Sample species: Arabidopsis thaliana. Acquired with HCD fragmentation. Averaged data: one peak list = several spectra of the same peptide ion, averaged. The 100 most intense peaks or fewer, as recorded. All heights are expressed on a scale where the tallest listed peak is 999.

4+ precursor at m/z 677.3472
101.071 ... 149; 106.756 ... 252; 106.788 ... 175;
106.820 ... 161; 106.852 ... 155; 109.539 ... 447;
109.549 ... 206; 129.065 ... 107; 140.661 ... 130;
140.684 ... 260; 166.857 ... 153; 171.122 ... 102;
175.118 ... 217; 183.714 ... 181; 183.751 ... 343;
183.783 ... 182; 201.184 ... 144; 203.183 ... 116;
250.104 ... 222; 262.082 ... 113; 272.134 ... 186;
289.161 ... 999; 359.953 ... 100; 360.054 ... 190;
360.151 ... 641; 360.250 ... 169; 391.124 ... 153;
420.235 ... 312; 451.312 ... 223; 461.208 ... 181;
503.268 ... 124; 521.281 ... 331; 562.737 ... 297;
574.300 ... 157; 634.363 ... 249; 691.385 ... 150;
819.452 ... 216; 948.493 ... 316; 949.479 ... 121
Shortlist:
  (+304.21)-DTLGQEINVTC(+57.02)EVQQLLGN(+0.98)NR - 0.98
Theoretical neutral mass: 2705.3597 Da
Explained intensity: 42%
Bond coverage: 10 of 20
Protein match: ATP synthase subunit beta, chloroplastic (atpB, P19366)
Residues the ladder does not order: I7-L16, G18-N19
Ion assignments:
289.161	y2
521.281	b2
948.493	b6
420.235	b1
634.363	b3
175.118	y1
819.452	b5
272.134	y2-NH3
461.208	y4
574.300	y5
391.124	int. TC(+57.02)E
691.385	b4
101.071	imm. Q
503.268	b2-H2O